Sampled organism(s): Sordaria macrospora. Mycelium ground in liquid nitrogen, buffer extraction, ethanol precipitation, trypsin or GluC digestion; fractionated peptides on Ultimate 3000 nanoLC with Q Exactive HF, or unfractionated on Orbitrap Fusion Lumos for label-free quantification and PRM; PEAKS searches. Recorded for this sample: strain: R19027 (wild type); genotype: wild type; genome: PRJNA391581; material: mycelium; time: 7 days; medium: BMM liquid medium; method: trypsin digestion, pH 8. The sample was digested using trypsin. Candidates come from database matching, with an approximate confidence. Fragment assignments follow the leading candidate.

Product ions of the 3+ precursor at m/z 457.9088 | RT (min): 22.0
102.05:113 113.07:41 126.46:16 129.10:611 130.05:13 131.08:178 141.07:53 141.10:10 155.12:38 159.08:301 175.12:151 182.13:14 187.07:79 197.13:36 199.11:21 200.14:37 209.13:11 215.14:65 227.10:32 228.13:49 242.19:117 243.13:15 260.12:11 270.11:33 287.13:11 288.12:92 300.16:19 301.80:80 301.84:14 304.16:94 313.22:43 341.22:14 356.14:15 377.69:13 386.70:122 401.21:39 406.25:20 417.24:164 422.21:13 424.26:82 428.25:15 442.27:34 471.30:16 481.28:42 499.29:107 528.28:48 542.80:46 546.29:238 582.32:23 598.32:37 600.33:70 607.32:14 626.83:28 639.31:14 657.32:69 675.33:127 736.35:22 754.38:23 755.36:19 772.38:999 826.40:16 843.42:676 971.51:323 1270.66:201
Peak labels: {"175.12": "y1", "304.16": "y2", "417.24": "y3", "209.13": "y3++", "546.29": "y4", "675.33": "y5", "772.38": "y6", "386.70": "y6++", "843.42": "y7", "422.21": "y7++", "971.51": "y8", "542.80": "y9++", "607.32": "y10++", "1270.66": "y11", "159.08": "b2", "288.12": "b3", "401.21": "b4", "600.33": "b6", "287.13": "y2-NH3", "528.28": "y4-H2O", "657.32": "y5-H2O", "754.38": "y6-H2O", "755.36": "y6-NH3", "377.69": "y6-H2O++", "826.40": "y7-NH3", "598.32": "y10-H2O++", "626.83": "y11-H2O++", "141.07": "b2-H2O", "270.11": "b3-H2O", "582.32": "b6-H2O", "131.08": "a2", "260.12": "a3", "187.07": "int(GE)", "199.11": "int(PE-CO)", "200.14": "int(KA)", "215.14": "int(EI-CO)", "227.10": "int(PE)", "242.19": "int(IK)", "243.13": "int(EI)", "300.16": "int(GEI)", "313.22": "int(IKA)", "356.14": "int(PEE)", "428.25": "int(GEIK)", "442.27": "int(EIKA)", "102.05": "immonium E"}
Hits:
1. TGEIKAPEEIER, very high, 99%
Elemental formula: C58H98N16O22; Monoisotopic mass: 1370.7042 Da; Share of listed intensity explained: 80%; Cleavages seen: 11 of 11; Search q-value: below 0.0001; Protein match: Transketolase-like pyrimidine-binding domain-containing protein (SMACR_04160, A0A8S8ZP83); Species: Sordaria macrospora; Neutral mass: 1370.705 Da; Residues whose order the peaks leave open: none